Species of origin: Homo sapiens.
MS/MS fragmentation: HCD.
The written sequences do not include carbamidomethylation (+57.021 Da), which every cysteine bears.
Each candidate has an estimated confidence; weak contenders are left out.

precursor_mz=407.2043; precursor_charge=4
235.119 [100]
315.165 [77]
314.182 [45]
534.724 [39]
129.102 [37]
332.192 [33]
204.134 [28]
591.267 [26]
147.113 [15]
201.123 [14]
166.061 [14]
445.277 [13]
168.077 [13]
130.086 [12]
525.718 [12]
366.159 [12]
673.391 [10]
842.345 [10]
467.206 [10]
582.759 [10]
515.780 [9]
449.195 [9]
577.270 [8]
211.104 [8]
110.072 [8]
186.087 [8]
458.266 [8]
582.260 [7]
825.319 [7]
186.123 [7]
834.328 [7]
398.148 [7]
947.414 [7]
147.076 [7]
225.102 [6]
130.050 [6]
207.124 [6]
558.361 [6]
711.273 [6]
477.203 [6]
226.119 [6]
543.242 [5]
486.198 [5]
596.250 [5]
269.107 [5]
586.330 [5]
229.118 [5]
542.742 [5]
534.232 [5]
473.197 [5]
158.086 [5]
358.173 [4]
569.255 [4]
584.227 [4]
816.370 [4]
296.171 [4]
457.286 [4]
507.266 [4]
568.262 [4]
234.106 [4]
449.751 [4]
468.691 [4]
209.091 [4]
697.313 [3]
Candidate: PHMTEDNKDLIQGK, confident
Mods: none; Chemical formula: C68H112N20O24S; Calculated monoisotopic mass: 1624.7879 Da; Share of listed intensity explained: 80%; Cleavages seen: 12 of 13; Protein: Protein disulfide-isomerase A3 (PDIA3, P30101); Precursor neutral mass: 1624.788 Da; Order not shown by the fragments: P1-H2
Ions assigned:
235.119 [100] (b2)
315.165 [77] (y3-NH3)
314.182 [45] (y3-H2O)
534.724 [39] (b9^2)
129.102 [37] (y1-H2O)
332.192 [33] (y3)
204.134 [28] (y2)
591.267 [26] (b10^2)
147.113 [15] (y1)
201.123 [14] (int DL-CO)
166.061 [14] (none)
445.277 [13] (y4)
168.077 [13] (none)
130.086 [12] (y1-NH3)
525.718 [12] (b9-H2O^2)
366.159 [12] (b3)
673.391 [10] (y6)
842.345 [10] (none)
467.206 [10] (b4)
582.759 [10] (b10-NH3^2)
515.780 [9] (y9^2)
449.195 [9] (b4-H2O)
577.270 [8] (none)
211.104 [8] (none)
110.072 [8] (immonium H)
186.087 [8] (int QG)
458.266 [8] (y8^2)
582.260 [7] (b10-H2O^2)
825.319 [7] (b7)
186.123 [7] (y2-H2O)
834.328 [7] (none)
398.148 [7] (none)
947.414 [7] (none)
147.076 [7] (none)
225.102 [6] (b4-H2O^2)
130.050 [6] (none)
207.124 [6] (a2)
558.361 [6] (y5)
711.273 [6] (b6)
477.203 [6] (none)
226.119 [6] (none)
543.242 [5] (none)
486.198 [5] (none)
596.250 [5] (b5)
269.107 [5] (int HM)
586.330 [5] (none)
229.118 [5] (int DL)
542.742 [5] (none)
534.232 [5] (none)
473.197 [5] (int DNKD)
158.086 [5] (y3-NH3^2)
358.173 [4] (int DNK)
569.255 [4] (none)
584.227 [4] (none)
816.370 [4] (none)
296.171 [4] (none)
457.286 [4] (none)
507.266 [4] (y9-NH3^2)
568.262 [4] (none)
234.106 [4] (b4^2)
449.751 [4] (y8-NH3^2)
468.691 [4] (none)
209.091 [4] (none)
697.313 [3] (none)